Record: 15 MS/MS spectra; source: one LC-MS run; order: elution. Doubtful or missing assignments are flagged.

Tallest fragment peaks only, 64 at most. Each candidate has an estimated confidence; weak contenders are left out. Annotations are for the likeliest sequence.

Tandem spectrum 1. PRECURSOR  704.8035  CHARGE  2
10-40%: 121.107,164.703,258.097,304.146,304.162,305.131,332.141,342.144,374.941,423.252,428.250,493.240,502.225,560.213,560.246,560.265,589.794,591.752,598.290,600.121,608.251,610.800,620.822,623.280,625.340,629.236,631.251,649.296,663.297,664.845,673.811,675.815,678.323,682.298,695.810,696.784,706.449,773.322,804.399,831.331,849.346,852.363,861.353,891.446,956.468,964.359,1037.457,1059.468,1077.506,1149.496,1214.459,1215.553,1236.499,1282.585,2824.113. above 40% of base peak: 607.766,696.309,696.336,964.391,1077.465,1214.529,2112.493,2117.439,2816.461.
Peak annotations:
304.16  y2
663.30  y5
849.35  y7
964.39  y8
1077.47  y9
1214.53  y10
607.77  y10²⁺
332.14  b2
560.27  b4
1059.47  y9-H2O
304.15  a2
695.81  prec-H2O²⁺
Ranked matches: {"[+57.0215]-HHLDGETEEER": "favoured, 80%", "H[+57.0215]HLDGETEEER": "outside chance, 10%"}

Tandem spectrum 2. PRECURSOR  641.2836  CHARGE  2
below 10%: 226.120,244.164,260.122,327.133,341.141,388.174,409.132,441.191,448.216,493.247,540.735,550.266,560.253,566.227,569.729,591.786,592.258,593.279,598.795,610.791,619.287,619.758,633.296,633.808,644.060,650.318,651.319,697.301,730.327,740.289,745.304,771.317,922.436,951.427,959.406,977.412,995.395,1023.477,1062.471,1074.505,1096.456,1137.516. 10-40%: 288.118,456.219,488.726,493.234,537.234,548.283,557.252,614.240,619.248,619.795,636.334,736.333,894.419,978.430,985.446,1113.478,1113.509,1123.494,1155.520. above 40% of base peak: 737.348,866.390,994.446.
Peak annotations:
537.23  y4
650.32  y5
737.35  y6
866.39  y7
994.45  y8
1123.49  y9
288.12  b2
633.30  y5-NH3
977.41  y8-NH3
488.73  y8-H2O²⁺
614.24  b5-H2O
260.12  a2
Ranked matches: {"[+57.0215]-TEQESLC[+57.0215]TEK": "favoured, 70%", "TE[+57.0215]QESLC[+57.0215]TEK": "outside chance, 10%"}

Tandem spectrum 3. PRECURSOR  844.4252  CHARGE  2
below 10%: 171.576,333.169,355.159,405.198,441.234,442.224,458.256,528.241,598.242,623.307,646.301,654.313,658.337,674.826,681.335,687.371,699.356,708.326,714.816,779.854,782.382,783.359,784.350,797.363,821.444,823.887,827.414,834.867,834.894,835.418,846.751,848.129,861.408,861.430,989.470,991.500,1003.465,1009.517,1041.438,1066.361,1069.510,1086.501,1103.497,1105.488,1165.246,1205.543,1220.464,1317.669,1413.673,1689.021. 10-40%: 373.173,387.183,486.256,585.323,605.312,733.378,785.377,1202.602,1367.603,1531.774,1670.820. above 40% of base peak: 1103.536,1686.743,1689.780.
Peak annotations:
405.20  y3
605.31  y5
733.38  y6
861.43  y7
989.47  y8
1103.54  y9
1202.60  y10
658.34  y11²⁺
1531.77  y13
373.17  b3
486.26  b4
585.32  b5
699.36  b6
827.41  b7
387.18  y3-H2O
1086.50  y9-NH3
1413.67  y12-NH3
355.16  b3-H2O
835.42  prec-H2O²⁺
Ranked matches: {"[+57.0215]-VTDLVNQQQSLEEK": "probable, 90%"}

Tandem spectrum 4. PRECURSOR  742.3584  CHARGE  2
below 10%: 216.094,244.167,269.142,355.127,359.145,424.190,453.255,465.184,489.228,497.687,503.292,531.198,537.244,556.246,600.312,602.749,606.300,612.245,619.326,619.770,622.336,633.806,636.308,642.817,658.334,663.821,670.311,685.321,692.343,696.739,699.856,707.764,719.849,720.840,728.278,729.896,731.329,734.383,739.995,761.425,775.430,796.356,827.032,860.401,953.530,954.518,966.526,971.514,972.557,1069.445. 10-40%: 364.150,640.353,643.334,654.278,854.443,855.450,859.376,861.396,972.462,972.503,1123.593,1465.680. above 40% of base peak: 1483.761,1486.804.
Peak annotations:
503.29  y5
640.35  y6
854.44  y8
953.53  y9
606.30  y11²⁺
216.09  b3
531.20  b6
622.34  y6-H2O
Ranked matches: {"TGGGEEVDVHSLGAR": "probable, 85%"}

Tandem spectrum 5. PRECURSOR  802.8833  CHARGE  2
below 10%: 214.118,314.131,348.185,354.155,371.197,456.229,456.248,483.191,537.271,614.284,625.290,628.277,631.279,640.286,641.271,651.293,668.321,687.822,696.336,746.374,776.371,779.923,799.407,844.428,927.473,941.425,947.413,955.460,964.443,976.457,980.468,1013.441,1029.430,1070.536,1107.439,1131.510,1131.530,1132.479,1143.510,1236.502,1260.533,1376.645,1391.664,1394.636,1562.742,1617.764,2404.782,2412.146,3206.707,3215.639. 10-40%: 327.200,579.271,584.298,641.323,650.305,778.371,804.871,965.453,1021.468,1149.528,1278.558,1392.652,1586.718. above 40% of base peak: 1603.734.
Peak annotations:
579.27  y5
650.31  y6
778.37  y7
964.44  y8
1021.47  y9
1149.53  y10
1278.56  y11
1391.66  y12
696.34  y12²⁺
214.12  b2
327.20  b3
456.25  b4
584.30  b5
641.32  b6
955.46  b8
947.41  y8-NH3
1131.51  y10-H2O
631.28  y11-NH3²⁺
687.82  y12-NH3²⁺
Ranked matches: {"[+57.0215]-GVLEQGWQADSTTR": "favoured, 75%"}

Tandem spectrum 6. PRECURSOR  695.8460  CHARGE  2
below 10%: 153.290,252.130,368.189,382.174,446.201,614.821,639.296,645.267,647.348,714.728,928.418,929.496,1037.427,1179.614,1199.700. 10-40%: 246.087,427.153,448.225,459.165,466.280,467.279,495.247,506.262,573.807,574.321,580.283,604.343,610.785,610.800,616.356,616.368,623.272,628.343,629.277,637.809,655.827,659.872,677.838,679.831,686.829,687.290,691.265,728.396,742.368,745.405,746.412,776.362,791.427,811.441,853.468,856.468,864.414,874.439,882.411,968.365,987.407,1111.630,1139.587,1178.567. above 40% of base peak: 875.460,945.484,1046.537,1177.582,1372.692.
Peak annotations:
616.37  y5
745.41  y6
874.44  y7
945.48  y8
1046.54  y9
1177.58  y10
446.20  b4
728.40  y6-NH3
580.28  y10-H2O²⁺
637.81  y11-NH3²⁺
686.83  prec-H2O²⁺
Ranked matches: {"VNMTAEEE[+57.0215]GLLK": "favoured, 65%"}

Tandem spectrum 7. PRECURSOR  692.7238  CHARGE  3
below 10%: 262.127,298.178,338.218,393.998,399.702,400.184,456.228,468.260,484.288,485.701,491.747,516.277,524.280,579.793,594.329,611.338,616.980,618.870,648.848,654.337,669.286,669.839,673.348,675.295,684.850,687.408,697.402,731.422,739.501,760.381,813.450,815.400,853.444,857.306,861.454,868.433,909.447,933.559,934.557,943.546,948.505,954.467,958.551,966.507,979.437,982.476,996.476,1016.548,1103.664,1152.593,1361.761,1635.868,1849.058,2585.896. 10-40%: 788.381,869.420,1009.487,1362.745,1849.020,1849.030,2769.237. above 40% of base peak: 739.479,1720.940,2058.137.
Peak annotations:
739.48  y6
933.56  y7
1103.66  y9
1361.76  y11
1720.94  y14
1849.03  y15
338.22  b3-H2O
697.40  b6-H2O
675.30  PYVEEG internal
Ranked matches: {"QVKPYVEEGLH[+57.0215]PQIIIR": "uncertain, 40%"}

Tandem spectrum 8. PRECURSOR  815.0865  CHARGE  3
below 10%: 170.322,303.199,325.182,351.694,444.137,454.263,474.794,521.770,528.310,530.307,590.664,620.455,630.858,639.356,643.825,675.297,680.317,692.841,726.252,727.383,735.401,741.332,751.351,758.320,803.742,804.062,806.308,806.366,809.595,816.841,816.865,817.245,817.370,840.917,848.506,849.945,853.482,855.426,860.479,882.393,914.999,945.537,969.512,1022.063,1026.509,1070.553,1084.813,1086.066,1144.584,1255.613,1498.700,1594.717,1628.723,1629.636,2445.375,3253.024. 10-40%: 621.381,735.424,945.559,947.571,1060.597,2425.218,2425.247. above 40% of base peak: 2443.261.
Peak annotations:
621.38  y5
735.42  y6
848.51  y7
945.56  y8
530.31  y9²⁺
849.95  y15²⁺
1255.61  b12
1498.70  b14
741.33  b14-NH3²⁺
2443.26  prec
454.26  KPVE internal
Ranked matches: {"SEGETIKPVENAENPLNPVIHR": "probable, 90%"}

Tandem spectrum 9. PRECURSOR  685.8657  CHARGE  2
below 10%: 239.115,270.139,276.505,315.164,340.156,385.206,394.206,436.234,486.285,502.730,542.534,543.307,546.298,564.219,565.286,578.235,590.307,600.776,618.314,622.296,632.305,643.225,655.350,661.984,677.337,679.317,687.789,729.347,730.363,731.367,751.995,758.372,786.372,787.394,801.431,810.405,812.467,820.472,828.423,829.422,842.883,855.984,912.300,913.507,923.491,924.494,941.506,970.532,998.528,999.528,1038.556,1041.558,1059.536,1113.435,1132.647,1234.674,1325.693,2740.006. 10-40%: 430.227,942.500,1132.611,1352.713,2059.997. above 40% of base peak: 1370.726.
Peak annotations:
430.23  y3
543.31  y4
1132.61  y9
239.12  b2
340.16  b3
729.35  b6
828.42  b7
941.51  b8
1038.56  b9
315.16  y2-H2O
810.41  b7-H2O
923.49  b8-H2O
913.51  a8
1370.73  prec
Ranked matches: {"HTTIFEVLPE[+57.0215]K": "favoured, 70%"}

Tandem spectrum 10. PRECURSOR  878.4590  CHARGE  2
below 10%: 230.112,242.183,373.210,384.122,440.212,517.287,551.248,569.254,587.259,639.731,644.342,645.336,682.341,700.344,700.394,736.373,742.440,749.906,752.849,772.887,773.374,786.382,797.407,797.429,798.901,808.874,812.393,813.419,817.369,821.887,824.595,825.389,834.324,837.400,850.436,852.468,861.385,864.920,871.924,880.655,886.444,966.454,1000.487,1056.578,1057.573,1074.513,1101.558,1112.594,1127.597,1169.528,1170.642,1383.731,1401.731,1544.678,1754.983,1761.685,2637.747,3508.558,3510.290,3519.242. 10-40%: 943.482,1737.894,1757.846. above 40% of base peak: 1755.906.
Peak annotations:
644.34  y5
773.37  y6
943.48  y8
1056.58  y9
749.91  y13²⁺
587.26  b5
700.34  b6
813.42  b7
1112.59  b10
440.21  b4-H2O
569.25  b5-H2O
682.34  b6-H2O
230.11  a2
1755.91  prec
Ranked matches: {"[+57.0215]-EAVTEILGIEPDREK": "outside chance, 35%"}

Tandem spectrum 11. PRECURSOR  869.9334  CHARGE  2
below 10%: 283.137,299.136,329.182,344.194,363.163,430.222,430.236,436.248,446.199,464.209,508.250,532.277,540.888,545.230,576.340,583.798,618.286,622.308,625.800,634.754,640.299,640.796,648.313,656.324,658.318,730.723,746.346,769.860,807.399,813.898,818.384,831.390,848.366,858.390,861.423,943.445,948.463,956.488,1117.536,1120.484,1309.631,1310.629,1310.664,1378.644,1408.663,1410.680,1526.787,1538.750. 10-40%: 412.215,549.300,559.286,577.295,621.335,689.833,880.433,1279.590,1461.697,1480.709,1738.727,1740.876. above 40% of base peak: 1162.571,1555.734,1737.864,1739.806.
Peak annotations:
880.43  y7
1162.57  y10
1309.63  y11
1410.68  y12
1538.75  y13
329.18  b3
430.24  b4
577.30  b5
1378.64  b12
412.22  b4-H2O
559.29  b5-H2O
549.30  a5
861.42  prec-NH3²⁺
283.14  PNA internal
464.21  SQTF internal
1310.63  y11+i
Ranked matches: {"LSQTFPNAD[+57.0215]FAEITK": "outside chance, 20%", "LSQTFPNADFAE[+57.0215]ITK": "outside chance, 20%"}

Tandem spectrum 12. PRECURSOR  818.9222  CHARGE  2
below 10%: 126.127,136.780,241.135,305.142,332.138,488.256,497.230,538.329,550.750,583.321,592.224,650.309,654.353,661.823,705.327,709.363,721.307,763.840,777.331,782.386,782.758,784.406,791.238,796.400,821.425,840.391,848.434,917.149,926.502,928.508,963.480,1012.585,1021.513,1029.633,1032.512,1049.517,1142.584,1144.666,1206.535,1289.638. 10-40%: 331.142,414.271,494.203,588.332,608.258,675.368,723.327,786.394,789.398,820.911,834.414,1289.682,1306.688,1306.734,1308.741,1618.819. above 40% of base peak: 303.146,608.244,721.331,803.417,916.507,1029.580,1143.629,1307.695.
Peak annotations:
414.27  y4
588.33  y6
675.37  y7
803.42  y8
916.51  y9
1029.58  y10
1143.63  y11
1306.69  y12
331.14  b2
494.20  b3
608.24  b4
721.33  b5
834.41  b6
1049.52  b8
786.39  y8-NH3
1012.59  y10-NH3
1289.68  y12-NH3
1206.54  b10-NH3
303.15  a2
1021.51  a8
Ranked matches: {"[+57.0215]-C[+57.0215]IYNLLQSSSPAVK": "favoured, 75%"}

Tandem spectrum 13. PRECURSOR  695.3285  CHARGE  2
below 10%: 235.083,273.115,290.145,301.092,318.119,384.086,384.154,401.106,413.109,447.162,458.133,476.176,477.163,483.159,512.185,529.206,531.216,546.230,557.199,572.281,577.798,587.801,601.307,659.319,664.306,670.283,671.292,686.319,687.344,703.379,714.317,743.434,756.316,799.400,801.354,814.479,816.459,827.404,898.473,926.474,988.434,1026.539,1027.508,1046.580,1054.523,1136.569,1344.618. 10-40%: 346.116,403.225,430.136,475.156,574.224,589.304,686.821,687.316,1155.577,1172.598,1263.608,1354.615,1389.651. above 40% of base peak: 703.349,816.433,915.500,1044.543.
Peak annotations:
290.15  y2
403.23  y3
589.30  y4
703.35  y5
816.43  y6
915.50  y7
1044.54  y8
1172.60  y9
346.12  b2
475.16  b3
574.22  b4
687.32  b5
801.35  b6
273.12  y2-NH3
572.28  y4-NH3
799.40  y6-NH3
898.47  y7-NH3
1026.54  y8-H2O
1027.51  y8-NH3
1155.58  y9-NH3
577.80  y9-H2O²⁺
458.13  b3-NH3
557.20  b4-NH3
670.28  b5-NH3
318.12  a2
447.16  a3
546.23  a4
659.32  a5
686.32  prec-H2O²⁺
686.82  prec-NH3²⁺
1389.65  prec
Ranked matches: {"[+57.0215]-C[+57.0215]QEVINWLDR": "probable, 90%"}

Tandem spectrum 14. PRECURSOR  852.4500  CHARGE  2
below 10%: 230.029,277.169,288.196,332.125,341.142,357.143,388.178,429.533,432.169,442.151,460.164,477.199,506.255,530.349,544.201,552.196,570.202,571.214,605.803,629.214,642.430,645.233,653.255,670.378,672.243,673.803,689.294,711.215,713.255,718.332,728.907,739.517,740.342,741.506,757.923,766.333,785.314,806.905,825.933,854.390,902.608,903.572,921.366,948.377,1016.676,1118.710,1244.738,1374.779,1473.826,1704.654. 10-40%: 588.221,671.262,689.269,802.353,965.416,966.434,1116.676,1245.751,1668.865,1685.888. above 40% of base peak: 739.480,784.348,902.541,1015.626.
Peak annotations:
642.43  y5
739.48  y6
902.54  y7
1015.63  y8
1116.68  y9
1244.74  y10
460.16  b4
588.22  b5
689.27  b6
802.35  b7
965.42  b8
728.91  y12-H2O²⁺
442.15  b4-H2O
671.26  b6-H2O
672.24  b6-NH3
784.35  b7-H2O
432.17  a4
506.26  QTIY internal
Ranked matches: {"[+57.0215]-DGTEQTIYPIQIIR": "outside chance, 35%"}

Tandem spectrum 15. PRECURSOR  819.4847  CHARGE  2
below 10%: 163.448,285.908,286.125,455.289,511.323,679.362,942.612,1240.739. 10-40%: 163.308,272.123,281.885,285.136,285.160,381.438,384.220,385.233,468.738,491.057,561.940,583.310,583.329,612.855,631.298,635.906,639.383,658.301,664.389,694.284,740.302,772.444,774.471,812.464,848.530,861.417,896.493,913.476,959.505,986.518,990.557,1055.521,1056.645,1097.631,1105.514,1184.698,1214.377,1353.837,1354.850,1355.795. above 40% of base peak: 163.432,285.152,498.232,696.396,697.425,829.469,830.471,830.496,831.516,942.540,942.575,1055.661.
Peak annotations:
772.44  y7
829.47  y8
942.58  y9
1055.66  y10
1353.84  y13
285.15  b2
384.22  b3
583.33  b5
696.40  b6
812.46  y8-NH3
679.36  b6-NH3
830.47  y8+i
1354.85  y13+i
Ranked matches: {"[+57.0215]-VQVAQILGPLSITNK": "uncertain, 40%"}

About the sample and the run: Species sampled: Mus musculus. Conditions of this sample: material: sperm; genotype: wild type; extract: urea lysate, trypsin digest. Proteolysis: trypsin. Spectra were acquired on timsTOF Pro.